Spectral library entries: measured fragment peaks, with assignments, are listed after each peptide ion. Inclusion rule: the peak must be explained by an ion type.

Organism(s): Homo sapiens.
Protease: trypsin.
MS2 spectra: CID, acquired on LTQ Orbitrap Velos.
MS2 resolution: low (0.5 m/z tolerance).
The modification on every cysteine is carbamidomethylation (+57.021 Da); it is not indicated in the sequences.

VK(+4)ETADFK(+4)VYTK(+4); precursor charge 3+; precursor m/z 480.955
333.22 4 a_3
397.45 100 y_6²⁺
415.27 11 y_3
514.28 28 y_4
540.82 19 y_9²⁺
605.50 74 y_10²⁺
646.13 11 b_11²⁺ or y_5
648.29 36 b_6
649.27 12 b_6 13C
671.46 23 y_11²⁺
795.44 4 b_7
ID confidence: high, 99%